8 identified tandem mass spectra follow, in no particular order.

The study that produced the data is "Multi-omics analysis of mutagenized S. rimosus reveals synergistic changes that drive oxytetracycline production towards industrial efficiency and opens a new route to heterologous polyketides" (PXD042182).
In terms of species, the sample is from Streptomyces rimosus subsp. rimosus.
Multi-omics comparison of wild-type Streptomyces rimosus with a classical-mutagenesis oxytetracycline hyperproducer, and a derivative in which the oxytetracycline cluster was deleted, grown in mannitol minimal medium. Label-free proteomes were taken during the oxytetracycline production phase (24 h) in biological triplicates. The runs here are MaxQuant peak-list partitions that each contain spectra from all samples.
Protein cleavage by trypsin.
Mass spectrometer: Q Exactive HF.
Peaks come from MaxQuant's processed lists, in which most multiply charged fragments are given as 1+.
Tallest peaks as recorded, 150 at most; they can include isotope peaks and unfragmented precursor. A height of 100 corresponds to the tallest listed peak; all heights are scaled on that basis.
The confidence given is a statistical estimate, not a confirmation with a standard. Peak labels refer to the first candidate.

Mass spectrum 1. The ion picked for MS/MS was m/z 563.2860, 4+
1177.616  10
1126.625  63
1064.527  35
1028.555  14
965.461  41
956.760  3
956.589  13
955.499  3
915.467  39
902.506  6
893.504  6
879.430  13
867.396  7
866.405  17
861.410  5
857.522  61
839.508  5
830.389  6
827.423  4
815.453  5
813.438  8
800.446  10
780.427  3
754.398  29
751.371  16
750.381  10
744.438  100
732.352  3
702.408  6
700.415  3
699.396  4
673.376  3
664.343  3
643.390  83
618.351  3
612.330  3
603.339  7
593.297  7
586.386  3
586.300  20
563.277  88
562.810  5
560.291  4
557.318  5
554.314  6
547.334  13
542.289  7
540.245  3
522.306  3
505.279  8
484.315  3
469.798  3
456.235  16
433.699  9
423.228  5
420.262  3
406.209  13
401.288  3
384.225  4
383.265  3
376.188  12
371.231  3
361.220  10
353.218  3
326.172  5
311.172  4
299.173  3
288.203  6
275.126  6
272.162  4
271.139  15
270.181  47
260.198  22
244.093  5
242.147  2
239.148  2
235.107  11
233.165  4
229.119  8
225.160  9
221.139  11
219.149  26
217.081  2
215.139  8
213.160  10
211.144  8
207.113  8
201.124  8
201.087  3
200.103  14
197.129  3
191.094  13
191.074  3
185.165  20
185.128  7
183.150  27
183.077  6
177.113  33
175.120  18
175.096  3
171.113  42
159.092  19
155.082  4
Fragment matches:
- y1 +R, 175.120
- y4 +GHS, 456.235
- y5 +H, 593.297
- y6 +A, 664.343
- y7 +S, 751.371
- y7++, 376.188
- y8 +D, 866.405
- y8++, 433.699
- y9 +V, 965.461
- y10 +V, 1064.527
- y11 +L, 1177.616
- b2 +AQ, 200.103
- b3 +A, 271.139
- b4 +L, 384.225
- b6 +VE, 612.330
- b2-NH3, 183.077
Rank 1: AQALVEAGADFLVVDSAHGHSR
Match confidence: confident
Formula: C97H152N30O32; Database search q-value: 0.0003; Order taken from the database: A1-Q2, V5-E6, A7-F11, G19-S21

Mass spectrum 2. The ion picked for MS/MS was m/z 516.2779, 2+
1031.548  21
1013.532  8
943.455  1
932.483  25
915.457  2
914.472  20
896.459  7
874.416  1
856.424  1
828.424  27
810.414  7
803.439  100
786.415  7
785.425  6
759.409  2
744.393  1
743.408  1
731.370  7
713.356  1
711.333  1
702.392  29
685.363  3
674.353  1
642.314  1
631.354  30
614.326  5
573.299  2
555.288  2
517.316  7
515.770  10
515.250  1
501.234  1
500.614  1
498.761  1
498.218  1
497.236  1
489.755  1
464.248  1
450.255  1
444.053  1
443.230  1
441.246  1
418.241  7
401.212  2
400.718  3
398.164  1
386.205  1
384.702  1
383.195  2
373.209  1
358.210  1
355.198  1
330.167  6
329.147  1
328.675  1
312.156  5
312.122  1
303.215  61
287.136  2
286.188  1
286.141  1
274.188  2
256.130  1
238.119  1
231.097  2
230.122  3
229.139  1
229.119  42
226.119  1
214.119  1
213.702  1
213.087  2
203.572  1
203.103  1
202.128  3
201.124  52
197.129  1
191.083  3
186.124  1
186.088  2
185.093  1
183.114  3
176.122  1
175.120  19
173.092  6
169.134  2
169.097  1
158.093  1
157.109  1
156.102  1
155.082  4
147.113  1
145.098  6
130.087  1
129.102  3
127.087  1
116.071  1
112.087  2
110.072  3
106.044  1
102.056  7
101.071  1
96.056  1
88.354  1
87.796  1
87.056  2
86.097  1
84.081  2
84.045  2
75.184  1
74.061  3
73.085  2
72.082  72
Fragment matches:
- y1 +R, 175.120
- y2 +K, 303.215
- y3 +D, 418.241
- y5 +NV, 631.354
- y6 +A, 702.392
- y7 +T, 803.439
- y8 +E, 932.483
- b2 +VE, 229.119
- b3 +T, 330.167
- y1-H2O, 157.109
- y1-NH3, 158.093
- y2-NH3, 286.188
- y3-NH3, 401.212
- y6-NH3, 685.363
- y7-H2O, 785.425
- y7-NH3, 786.415
- y8-H2O, 914.472
- y8-NH3, 915.457
- b3-H2O, 312.156
- b4-H2O, 383.195
- b5-H2O, 497.236
- b5-NH3, 498.218
- b7-H2O, 711.333
- a2, 201.124
- prec, 1031.548
- int(TA-CO), 145.098
- int(TA-H2O), 155.082
- int(TA), 173.092
- int(AN), 186.088
- int(NV-CO), 186.124
- int(ET-CO), 203.103
- int(ET-H2O), 213.087
- int(NV), 214.119
- int(ET), 231.097
- int(TAN), 287.136
- int(NVD), 329.147
- int(TANV), 386.205
- immonium V, 72.082
- immonium T, 74.061
- immonium E-H2O, 84.045
- immonium K-NH3, 84.081
- immonium N, 87.056
- immonium E, 102.056
- immonium R-NH3, 112.087
- immonium V isotope, 73.085
- y1 isotope, 176.122
- a2 isotope, 202.128
- b2 isotope, 230.122
Rank 1: VETANVDKR
Match confidence: confident
Formula: C42H74N14O16; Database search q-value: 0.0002; Order taken from the database: N5-V6

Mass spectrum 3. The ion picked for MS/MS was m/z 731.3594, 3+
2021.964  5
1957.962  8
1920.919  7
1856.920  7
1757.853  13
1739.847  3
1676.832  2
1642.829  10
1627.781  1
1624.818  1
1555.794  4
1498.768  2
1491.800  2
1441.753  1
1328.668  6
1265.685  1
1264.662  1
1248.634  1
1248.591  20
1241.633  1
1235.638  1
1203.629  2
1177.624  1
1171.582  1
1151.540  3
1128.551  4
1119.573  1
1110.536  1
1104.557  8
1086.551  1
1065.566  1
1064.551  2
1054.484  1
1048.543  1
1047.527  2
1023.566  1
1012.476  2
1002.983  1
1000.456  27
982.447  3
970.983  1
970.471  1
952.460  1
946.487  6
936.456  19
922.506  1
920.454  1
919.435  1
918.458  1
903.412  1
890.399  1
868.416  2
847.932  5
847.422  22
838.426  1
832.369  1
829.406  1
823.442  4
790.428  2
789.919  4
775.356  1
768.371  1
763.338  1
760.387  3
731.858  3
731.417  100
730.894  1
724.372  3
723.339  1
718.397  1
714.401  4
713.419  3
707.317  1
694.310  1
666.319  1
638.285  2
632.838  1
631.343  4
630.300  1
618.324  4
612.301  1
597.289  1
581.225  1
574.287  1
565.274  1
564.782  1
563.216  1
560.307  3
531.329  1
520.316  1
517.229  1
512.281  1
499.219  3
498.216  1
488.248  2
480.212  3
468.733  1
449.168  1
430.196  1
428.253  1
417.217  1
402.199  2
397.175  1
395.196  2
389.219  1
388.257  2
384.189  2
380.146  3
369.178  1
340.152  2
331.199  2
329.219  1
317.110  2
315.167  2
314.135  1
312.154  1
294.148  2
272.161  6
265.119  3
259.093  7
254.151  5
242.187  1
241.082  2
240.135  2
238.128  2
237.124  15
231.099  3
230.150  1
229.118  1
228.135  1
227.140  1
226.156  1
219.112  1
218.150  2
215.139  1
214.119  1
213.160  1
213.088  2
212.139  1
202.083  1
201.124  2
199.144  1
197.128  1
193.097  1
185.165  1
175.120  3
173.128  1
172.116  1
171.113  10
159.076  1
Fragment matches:
- y2 +M(+15.99)K, 294.148
- y3 +T, 395.196
- y5 +NE, 638.285
- y7 +GH, 832.369
- y9 +PA, 1000.456
- y10 +K, 1128.551
- y10++, 564.782
- y11 +L, 1241.633
- y12 +S, 1328.668
- y13 +I, 1441.753
- y14 +G, 1498.768
- y15 +G, 1555.794
- y16 +S, 1642.829
- y17 +D, 1757.853
- y18 +Y, 1920.919
- y19 +T, 2021.964
- b2 +GI, 171.113
- b3 +T, 272.161
- b7, 694.310
- y2-CH4SO, 230.150
- y3-CH4SO, 331.199
- y5-CH4SO, 574.287
- y7-CH4SO, 768.371
- y9-CH4SO, 936.456
- y9-H2O, 982.447
- y10-CH4SO, 1064.551
- y10-H2O, 1110.536
- y12-CH4SO, 1264.662
- y15-CH4SO, 1491.800
- y16-H2O, 1624.818
- y17-H2O, 1739.847
- y18-CH4SO, 1856.920
- y19-CH4SO, 1957.962
- y19-NH3++, 1002.983
- b3-H2O, 254.151
- b4-H2O, 417.217
- int(SGG), 202.083
- int(GGI), 228.135
- int(SGGI), 315.167
- int(DSGG), 317.110
- int(SLK), 329.219
- int(TYD), 380.146
- b2 isotope, 172.116
Rank 1: GITYDSGGISLKPAGHNETM(+15.99)K
Match confidence: confident
Formula: C93H150N26O33S; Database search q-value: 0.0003; Order taken from the database: G1-I2, P13-A14, G15-H16, N17-E18, M20-K21

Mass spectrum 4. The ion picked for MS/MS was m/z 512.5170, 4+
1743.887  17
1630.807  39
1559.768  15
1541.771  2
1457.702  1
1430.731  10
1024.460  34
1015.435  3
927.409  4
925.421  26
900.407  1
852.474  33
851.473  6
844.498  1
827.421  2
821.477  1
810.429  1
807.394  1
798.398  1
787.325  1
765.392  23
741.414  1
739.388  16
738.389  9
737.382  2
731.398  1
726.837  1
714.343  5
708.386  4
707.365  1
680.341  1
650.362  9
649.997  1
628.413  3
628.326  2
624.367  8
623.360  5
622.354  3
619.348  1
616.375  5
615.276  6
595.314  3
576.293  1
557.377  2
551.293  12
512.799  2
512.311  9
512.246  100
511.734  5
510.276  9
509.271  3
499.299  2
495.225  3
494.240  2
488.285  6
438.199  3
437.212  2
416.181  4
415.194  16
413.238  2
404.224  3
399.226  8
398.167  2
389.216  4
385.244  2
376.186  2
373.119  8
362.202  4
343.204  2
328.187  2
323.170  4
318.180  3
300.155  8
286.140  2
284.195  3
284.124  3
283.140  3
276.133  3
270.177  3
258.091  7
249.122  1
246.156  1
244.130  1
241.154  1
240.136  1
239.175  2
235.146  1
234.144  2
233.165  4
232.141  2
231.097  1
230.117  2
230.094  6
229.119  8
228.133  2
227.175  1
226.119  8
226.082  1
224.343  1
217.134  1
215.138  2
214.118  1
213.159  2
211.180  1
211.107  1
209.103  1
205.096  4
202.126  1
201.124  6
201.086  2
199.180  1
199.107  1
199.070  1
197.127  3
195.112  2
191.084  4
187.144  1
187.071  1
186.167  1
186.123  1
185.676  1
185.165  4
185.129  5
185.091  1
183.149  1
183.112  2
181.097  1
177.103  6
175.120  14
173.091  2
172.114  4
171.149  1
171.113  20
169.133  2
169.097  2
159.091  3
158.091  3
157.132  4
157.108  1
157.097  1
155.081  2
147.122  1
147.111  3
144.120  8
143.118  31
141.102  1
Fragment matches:
- y1 +R, 175.120
- y3 +VD, 389.216
- y3++, 195.112
- y5 +KV, 616.375
- y6 +D, 731.398
- y7 +L, 844.498
- y11++, 680.341
- y12 +A, 1430.731
- y14 +AE, 1630.807
- y15 +L, 1743.887
- y17+++ +GF, 649.997
- b2 +VG, 157.097
- b5 +FLA, 488.285
- b14, 1559.768
- y1-H2O, 157.108
- y1-NH3, 158.091
- y12-NH3++, 707.365
- y14-NH3++, 807.394
- b14-H2O, 1541.771
Rank 1: VGFLAEAERDDLDKVVDR
Match confidence: confident
Formula: C88H143N25O31; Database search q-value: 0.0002; Order taken from the database: E8-D11, V16-D17

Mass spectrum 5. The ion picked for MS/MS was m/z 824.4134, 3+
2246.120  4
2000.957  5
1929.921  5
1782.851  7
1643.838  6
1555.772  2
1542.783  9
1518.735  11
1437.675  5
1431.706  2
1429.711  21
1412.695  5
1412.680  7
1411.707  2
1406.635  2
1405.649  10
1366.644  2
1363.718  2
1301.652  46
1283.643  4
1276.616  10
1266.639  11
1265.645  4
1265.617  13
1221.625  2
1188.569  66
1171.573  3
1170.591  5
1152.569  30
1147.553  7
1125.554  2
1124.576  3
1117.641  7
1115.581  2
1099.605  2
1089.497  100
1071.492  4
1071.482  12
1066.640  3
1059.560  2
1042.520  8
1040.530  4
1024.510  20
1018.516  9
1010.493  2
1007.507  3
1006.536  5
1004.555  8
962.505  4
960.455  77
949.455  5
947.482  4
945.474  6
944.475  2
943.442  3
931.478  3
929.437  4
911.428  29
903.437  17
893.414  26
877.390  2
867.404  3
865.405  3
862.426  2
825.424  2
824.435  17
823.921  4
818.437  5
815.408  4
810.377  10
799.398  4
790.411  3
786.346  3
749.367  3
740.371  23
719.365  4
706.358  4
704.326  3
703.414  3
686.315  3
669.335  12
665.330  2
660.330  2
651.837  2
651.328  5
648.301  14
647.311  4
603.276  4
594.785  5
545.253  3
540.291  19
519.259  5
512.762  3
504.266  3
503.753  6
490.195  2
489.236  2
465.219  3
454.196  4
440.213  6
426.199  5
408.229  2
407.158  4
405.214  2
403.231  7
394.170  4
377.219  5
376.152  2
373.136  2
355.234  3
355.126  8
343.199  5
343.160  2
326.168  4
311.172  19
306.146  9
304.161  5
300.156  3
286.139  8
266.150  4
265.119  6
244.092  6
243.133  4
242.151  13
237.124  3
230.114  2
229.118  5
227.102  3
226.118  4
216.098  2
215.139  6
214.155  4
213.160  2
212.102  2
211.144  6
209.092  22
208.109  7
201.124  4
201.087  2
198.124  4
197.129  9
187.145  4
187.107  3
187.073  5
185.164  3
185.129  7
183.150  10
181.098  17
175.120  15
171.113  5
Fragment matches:
- y1 +R, 175.120
- y2 +E, 304.161
- y3 +V, 403.231
- y4 +H, 540.291
- y5 +E, 669.335
- y6 +A, 740.371
- y7 +Y, 903.437
- y8 +G, 960.455
- y9 +E, 1089.497
- y9++, 545.253
- y10 +V, 1188.569
- y10++, 594.785
- y11 +L, 1301.652
- y11++, 651.328
- y12 +Q, 1429.711
- y13 +L, 1542.783
- y14 +T, 1643.838
- y19, 2246.120
- b2 +QP, 226.118
- b6, 665.330
- b8 +YT, 929.437
- b9 +L, 1042.520
- b10 +Q, 1170.591
- y5-H2O++, 326.168
- y8-NH3, 943.442
- y9-H2O, 1071.482
- y12-H2O, 1411.707
- y12-NH3, 1412.680
- y12-H2O++, 706.358
- b2-H2O, 208.109
- b2-NH3, 209.092
- b3-NH3, 306.146
- b4-NH3, 405.214
- b5-NH3, 519.259
- b6-H2O, 647.311
- b6-NH3, 648.301
- b7-H2O, 810.377
- b8-H2O, 911.428
- b9-H2O, 1024.510
- b10-H2O, 1152.569
- b11-H2O, 1265.645
- b11-NH3, 1266.639
- a2, 198.124
- int(LV-CO), 185.164
- int(EG), 187.073
- int(TL-CO), 187.145
- int(PV), 197.129
- int(AE), 201.087
- int(VE-CO), 201.124
- int(LV), 213.160
- int(LQ-CO), 214.155
- int(TL), 215.139
- int(NE-CO), 216.098
- int(VE), 229.118
- int(YT-CO), 237.124
- int(LQ), 242.151
- int(NE), 244.092
- int(YT), 265.119
- int(VEG), 286.139
- int(PVN), 311.172
- int(VNE), 343.160
- int(TLQ), 343.199
- int(LQL), 355.234
- int(NEY), 407.158
- int(PVNE), 440.213
- int(PVNEY), 603.276
- int(PVNEYT), 704.326
Rank 1: QPPVNEYTLQLVEGYAEHVER
Match confidence: confident
Formula: C110H167N29O36; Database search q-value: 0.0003; Order taken from the database: Q1-P2, P3-E6

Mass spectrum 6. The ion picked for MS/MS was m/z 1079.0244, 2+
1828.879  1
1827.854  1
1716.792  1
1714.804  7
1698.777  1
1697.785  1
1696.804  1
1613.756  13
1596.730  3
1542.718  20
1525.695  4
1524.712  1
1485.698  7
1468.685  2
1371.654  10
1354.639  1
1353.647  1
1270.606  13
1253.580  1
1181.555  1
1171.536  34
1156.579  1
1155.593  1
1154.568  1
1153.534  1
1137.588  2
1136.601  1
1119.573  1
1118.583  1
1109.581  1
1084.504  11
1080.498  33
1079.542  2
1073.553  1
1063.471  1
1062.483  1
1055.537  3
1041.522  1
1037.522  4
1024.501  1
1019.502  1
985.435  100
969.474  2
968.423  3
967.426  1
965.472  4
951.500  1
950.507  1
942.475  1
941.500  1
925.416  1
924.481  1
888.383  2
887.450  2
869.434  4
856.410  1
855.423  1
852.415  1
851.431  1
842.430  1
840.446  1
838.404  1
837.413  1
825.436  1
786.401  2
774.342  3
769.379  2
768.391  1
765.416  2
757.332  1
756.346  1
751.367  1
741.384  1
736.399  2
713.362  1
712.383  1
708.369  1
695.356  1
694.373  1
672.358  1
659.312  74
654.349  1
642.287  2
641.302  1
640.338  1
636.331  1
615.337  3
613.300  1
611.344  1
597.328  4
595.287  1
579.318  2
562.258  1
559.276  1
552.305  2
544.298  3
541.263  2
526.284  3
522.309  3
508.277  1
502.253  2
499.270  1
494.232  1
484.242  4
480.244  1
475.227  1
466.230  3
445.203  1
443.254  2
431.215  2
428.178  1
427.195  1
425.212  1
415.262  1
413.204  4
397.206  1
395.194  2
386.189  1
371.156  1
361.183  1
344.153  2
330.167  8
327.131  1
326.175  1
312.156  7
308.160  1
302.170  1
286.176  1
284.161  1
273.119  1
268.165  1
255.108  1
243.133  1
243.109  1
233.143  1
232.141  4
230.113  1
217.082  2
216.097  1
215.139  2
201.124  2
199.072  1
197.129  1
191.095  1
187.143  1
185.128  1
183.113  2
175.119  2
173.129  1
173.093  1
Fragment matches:
- y1 +R, 175.119
- y2 +G, 232.141
- y3 +E, 361.183
- y4 +N, 475.227
- y5 +S, 562.258
- y6 +P, 659.312
- y7 +D, 774.342
- y8 +N, 888.383
- y9 +P, 985.435
- y10 +V, 1084.504
- y11 +S, 1171.536
- y12 +V, 1270.606
- y13 +T, 1371.654
- y14 +N, 1485.698
- y15 +G, 1542.718
- y16 +A, 1613.756
- y17 +T, 1714.804
- b2 +LS, 201.124
- b3 +E, 330.167
- b4 +L, 443.254
- b5 +T, 544.298
- b6 +A, 615.337
- b7 +G, 672.358
- b8 +N, 786.401
- b9 +T, 887.450
- b11 +VS, 1073.553
- y3-NH3, 344.153
- y6-H2O, 641.302
- y6-NH3, 642.287
- y9-H2O, 967.426
- y11-H2O, 1153.534
- y12-NH3, 1253.580
- y13-H2O, 1353.647
- y13-NH3, 1354.639
- y15-H2O, 1524.712
- y15-NH3, 1525.695
- y16-NH3, 1596.730
- y17-H2O, 1696.804
- y17-NH3, 1697.785
- b2-H2O, 183.113
- b3-H2O, 312.156
- b5-H2O, 526.284
- b6-H2O, 597.328
- b7-H2O, 654.349
- b8-H2O, 768.391
- b8-NH3, 769.379
- b9-H2O, 869.434
- b11-H2O, 1055.537
- b12-NH3, 1155.593
- a2, 173.129
- a3, 302.170
- int(TA), 173.093
- int(LT-CO), 187.143
- int(VP), 197.129
- int(SE-H2O), 199.072
- int(LT), 215.139
- int(NT), 216.097
- int(SE), 217.082
- int(TAG), 230.113
- int(AGN), 243.109
- int(EL), 243.133
- int(GNT-H2O), 255.108
- int(LTA-H2O), 268.165
- int(GNT), 273.119
- int(SVP), 284.161
- int(LTA), 286.176
- int(PND), 327.131
- int(PSNE), 428.178
- int(SELT), 431.215
- y2 isotope, 233.143
- y17-NH3 isotope, 1698.777
Rank 1: LSELTAGNTVSVPNDPSNEGR
Match confidence: confident
Formula: C88H145N27O36; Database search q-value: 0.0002; Order taken from the database: L1-S2

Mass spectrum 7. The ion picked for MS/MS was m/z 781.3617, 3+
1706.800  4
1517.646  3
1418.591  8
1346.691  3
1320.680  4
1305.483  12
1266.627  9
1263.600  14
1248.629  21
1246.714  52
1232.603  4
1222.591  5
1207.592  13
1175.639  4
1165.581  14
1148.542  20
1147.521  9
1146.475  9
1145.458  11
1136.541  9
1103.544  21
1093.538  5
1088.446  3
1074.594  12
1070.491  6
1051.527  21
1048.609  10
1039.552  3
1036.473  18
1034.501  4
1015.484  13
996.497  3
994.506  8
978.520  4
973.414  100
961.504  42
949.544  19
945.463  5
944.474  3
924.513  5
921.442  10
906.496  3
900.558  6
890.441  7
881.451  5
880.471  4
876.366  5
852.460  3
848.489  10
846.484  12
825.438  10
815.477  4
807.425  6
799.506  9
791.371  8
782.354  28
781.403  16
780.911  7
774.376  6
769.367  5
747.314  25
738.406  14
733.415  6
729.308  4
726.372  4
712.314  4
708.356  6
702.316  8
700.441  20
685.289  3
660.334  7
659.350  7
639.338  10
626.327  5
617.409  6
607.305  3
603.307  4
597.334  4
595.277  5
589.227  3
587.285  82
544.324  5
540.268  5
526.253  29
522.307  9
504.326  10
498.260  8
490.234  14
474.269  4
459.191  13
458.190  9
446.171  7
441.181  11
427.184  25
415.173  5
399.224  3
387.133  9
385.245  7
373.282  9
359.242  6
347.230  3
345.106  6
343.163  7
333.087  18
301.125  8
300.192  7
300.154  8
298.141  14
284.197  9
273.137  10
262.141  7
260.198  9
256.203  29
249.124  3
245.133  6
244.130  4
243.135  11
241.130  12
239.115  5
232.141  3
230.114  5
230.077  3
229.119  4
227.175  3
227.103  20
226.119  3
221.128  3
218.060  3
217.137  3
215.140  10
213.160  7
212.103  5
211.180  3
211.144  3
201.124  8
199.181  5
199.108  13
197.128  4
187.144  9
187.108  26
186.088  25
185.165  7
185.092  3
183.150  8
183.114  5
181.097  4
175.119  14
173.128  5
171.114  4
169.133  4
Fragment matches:
- y2 +DK, 262.141
- y4 +PM, 490.234
- y5 +P, 587.285
- y6 +C(+57.02), 747.314
- y7 +E, 876.366
- y8 +P, 973.414
- y9 +D, 1088.446
- y10 +G, 1145.458
- y11 +C(+57.02), 1305.483
- y12 +L, 1418.591
- y13 +V, 1517.646
- b2 +SV, 187.108
- b3 +L, 300.192
- b6 +PEA, 597.334
- b7 +E, 726.372
- b8 +V, 825.438
- b9 +V, 924.513
- y2-H2O, 244.130
- y6-H2O, 729.308
- b7-H2O, 708.356
- b8-H2O, 807.425
- b9-H2O, 906.496
- int(PEA), 298.141
- int(AEV), 300.154
- int(C(+57.02)GD), 333.087
- int(PEC(+57.02)), 387.133
- int(AEVV), 399.224
- int(PEAE), 427.184
- int(PPMD), 441.181
- int(LC(+57.02)GD), 446.171
- int(PEAEV), 526.253
Rank 1: SVLPEAEVVLC(+57.02)GDPEC(+57.02)PPMDK
Match confidence: confident
Formula: C99H160N24O35S3; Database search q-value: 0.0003; Order taken from the database: S1-V2, P4-A6, P18-M19, D20-K21

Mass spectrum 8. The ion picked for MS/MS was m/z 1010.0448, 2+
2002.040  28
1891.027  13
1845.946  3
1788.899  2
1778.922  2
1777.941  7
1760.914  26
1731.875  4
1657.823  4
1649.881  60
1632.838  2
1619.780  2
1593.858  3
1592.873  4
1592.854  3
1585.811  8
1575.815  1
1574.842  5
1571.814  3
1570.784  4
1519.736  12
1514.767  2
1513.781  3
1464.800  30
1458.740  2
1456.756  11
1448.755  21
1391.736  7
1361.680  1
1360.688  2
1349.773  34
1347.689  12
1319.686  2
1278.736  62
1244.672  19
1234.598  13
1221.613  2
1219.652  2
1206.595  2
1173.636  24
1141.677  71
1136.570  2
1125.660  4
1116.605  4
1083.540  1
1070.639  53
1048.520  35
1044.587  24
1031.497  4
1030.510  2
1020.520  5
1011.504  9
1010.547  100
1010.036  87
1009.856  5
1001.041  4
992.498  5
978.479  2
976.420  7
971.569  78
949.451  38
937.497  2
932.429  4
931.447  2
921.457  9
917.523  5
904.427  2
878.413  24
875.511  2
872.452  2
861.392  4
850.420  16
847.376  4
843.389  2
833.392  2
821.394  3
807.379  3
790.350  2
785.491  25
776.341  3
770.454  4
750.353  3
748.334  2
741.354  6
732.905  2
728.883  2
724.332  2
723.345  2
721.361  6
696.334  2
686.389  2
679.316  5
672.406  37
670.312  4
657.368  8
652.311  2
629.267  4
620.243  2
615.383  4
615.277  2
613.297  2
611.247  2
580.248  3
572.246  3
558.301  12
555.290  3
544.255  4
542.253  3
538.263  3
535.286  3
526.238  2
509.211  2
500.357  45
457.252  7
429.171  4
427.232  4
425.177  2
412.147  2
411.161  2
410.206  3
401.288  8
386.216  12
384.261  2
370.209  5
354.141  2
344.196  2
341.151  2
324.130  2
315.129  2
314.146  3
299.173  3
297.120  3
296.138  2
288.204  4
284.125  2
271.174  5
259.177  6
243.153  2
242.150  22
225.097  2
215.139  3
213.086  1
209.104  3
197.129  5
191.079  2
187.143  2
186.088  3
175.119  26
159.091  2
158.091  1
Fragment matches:
- y1 +R, 175.119
- y2 +I, 288.204
- y3 +L, 401.288
- y4 +V, 500.357
- y5 +D, 615.383
- y6 +G, 672.406
- y7 +I, 785.491
- y8 +W, 971.569
- y9 +V, 1070.639
- y10 +A, 1141.677
- y11 +H, 1278.736
- y12 +A, 1349.773
- y13 +D, 1464.800
- y13++, 732.905
- y14 +Q, 1592.854
- y15 +G, 1649.881
- y16 +Q, 1777.941
- y17 +L, 1891.027
- b3 +GAL, 242.150
- b4 +Q, 370.209
- b5 +G, 427.232
- b6 +Q, 555.290
- b7 +D, 670.312
- b8 +A, 741.354
- b9 +H, 878.413
- b10 +A, 949.451
- b11 +V, 1048.520
- b12 +W, 1234.598
- b13 +I, 1347.689
- b15 +GD, 1519.736
- b17 +VL, 1731.875
- y1-NH3, 158.091
- y2-NH3, 271.174
- y3-NH3, 384.261
- y14-H2O, 1574.842
- y16-NH3, 1760.914
- y17-NH3++, 937.497
- b5-NH3, 410.206
- b6-NH3, 538.263
- b7-H2O, 652.311
- b8-H2O, 723.345
- b8-NH3, 724.332
- b9-NH3, 861.392
- b10-H2O, 931.447
- b10-NH3, 932.429
- b11-H2O, 1030.510
- b11-NH3, 1031.497
- a9, 850.420
- a10, 921.457
- a11, 1020.520
- a13, 1319.686
- prec-H2O++, 1001.041
- int(QG), 186.088
- int(AH), 209.104
- int(LQG), 299.173
- int(QGQ), 314.146
- int(QDA), 315.129
- int(DAH), 324.130
- int(QGQD), 429.171
- immonium W, 159.091
- b3 isotope, 243.153
- y14 isotope, 1593.858
Rank 1: GALQGQDAHAVWIGDVLIR
Match confidence: confident
Formula: C90H143N27O26; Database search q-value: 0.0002; Order taken from the database: G1-A2